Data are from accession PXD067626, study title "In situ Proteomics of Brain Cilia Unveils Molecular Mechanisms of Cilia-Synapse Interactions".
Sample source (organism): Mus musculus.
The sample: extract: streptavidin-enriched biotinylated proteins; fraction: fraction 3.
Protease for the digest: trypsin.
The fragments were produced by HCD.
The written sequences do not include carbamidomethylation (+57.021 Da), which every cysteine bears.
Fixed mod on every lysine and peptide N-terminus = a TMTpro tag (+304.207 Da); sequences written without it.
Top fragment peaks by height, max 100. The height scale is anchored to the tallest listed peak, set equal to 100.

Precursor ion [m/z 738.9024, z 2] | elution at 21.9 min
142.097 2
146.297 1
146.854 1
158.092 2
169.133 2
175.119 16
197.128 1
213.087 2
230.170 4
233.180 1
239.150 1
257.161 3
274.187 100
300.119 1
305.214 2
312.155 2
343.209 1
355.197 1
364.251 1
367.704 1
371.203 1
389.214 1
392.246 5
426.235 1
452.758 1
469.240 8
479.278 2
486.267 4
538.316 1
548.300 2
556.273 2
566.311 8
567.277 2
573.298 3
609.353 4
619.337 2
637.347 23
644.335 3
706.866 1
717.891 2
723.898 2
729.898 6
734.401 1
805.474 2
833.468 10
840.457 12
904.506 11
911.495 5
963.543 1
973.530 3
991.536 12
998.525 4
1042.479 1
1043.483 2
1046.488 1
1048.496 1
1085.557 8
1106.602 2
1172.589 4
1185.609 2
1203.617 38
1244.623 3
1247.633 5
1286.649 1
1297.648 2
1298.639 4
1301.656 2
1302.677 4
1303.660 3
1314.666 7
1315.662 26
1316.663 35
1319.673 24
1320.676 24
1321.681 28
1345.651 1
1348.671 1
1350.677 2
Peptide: SSSAPVASPN(+0.98)VR, probability 0.99
Modifications: deamidation on N10; Calculated monoisotopic mass: 1475.7905 Da; Error: -0.1 ppm; Cleavages seen: 11 of 11; Order taken from the database: none
Identified fragments: y1-NH3 (158.092); int. PV-CO (169.133); y1 (175.119); int. PV (197.128); int. PN(+0.98) (213.087); y2-NH3 (257.161); y2 (274.187); int. SPN(+0.98) (300.119); intact tag (305.214); int. PN(+0.98)V (312.155); int. SAPV (355.197); a1 (364.251); y3-H2O (371.203); y3 (389.214); b1 (392.246); y4-NH3 (469.240); b2 (479.278); y4 (486.267); a3 (538.316); b3-H2O (548.300); y5-NH3 (556.273); b3 (566.311); int. PVASPN(+0.98) (567.277); y5 (573.298); a4 (609.353); b4-H2O (619.337); b4 (637.347); y6 (644.335); p-H2O++ (729.898); b5 (734.401); a6 (805.474); b6 (833.468); y8 (840.457); b7 (904.506); y9 (911.495); a8 (963.543); b8-H2O (973.530); b8 (991.536); y10 (998.525); y11 (1085.557); b10-H2O (1185.609); b10 (1203.617); b11 (1302.677)